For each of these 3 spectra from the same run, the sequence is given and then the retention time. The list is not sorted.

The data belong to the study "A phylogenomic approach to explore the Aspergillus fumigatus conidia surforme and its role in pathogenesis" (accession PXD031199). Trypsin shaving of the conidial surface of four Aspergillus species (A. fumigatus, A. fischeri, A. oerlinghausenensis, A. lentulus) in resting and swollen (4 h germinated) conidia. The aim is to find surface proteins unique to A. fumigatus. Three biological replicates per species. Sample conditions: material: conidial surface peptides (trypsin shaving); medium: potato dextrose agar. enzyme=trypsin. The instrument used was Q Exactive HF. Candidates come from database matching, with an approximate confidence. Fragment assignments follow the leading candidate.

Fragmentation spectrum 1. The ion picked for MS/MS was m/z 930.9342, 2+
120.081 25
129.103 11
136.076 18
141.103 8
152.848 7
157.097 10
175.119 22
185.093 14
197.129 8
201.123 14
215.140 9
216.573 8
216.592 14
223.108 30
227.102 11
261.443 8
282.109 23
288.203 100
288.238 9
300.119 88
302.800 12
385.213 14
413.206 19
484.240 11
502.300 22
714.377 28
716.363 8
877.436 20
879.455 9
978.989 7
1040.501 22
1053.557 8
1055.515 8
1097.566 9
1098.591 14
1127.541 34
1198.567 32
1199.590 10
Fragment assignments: y1 at 175.119, y2 at 288.203, y4 at 502.300, y6 at 714.377, y7 at 877.436, y8 at 1040.501, y9 at 1127.541, y10 at 1198.567, y3-H2O at 385.213, a2 at 223.108, int. PS-CO at 157.097, int. PS at 185.093, int. PSD-H2O at 282.109, int. PSD at 300.119, int. PSDL at 413.206, int. PSDLA at 484.240, Imm-Y at 136.076
Proposed peptide: SYPSDLASYYPDVDLR
Confidence: very strong
Other candidates: -
tR = 56.2 min

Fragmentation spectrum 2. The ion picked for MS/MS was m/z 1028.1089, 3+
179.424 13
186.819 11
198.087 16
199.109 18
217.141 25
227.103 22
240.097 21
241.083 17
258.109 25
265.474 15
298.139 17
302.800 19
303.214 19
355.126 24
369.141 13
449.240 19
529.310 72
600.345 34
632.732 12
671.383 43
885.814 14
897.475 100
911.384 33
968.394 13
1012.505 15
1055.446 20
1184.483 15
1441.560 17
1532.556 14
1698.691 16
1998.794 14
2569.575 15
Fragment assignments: y2 at 303.214, y4 at 529.310, y5 at 600.345, y6 at 671.383, y8 at 897.475, y8^2 at 449.240, y9 at 1012.505, b2 at 241.083, b3 at 369.141, b7 at 911.384, b8 at 968.394, b9 at 1055.446, b10 at 1184.483, b12 at 1441.560, b14 at 1698.691, int. PE-CO at 199.109, int. PE at 227.103, int. EQ-H2O at 240.097, int. EQ at 258.109, int. PEA at 298.139
Proposed peptide: (-17.03)-QEQEREQGSEQEEQDEQDPEAAPERK
Confidence: very strong
Other candidates: -
tR = 22.6 min

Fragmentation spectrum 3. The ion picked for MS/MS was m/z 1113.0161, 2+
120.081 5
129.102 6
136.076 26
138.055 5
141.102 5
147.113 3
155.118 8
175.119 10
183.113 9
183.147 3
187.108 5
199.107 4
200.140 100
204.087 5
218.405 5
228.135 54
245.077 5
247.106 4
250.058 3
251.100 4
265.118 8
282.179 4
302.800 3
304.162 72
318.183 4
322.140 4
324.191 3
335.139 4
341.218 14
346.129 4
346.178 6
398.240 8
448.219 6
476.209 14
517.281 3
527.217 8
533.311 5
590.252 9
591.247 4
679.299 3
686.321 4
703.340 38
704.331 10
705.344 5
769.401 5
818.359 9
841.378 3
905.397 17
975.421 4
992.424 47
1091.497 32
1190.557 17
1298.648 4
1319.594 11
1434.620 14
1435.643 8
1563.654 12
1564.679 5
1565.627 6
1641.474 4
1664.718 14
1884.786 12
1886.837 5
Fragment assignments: y1 at 175.119, y2 at 304.162, y4 at 476.209, y5 at 590.252, y6 at 703.340, y7 at 818.359, y8 at 905.397, y9 at 992.424, y10 at 1091.497, y11 at 1190.557, y12 at 1319.594, y13 at 1434.620, y14 at 1563.654, y15 at 1664.718, y17 at 1884.786, b2 at 228.135, b3 at 341.218, b4 at 398.240, y6-NH3 at 686.321, b3-NH3 at 324.191, a2 at 200.140, int. VS at 187.108, int. ED at 245.077, int. YT-H2O at 247.106, int. YT at 265.118, int. GYT at 322.140, Imm-Y at 136.076
Proposed peptide: NILGYTEDEVVSSDLNGDER
Confidence: very strong
Other candidates: -
tR = 54.7 min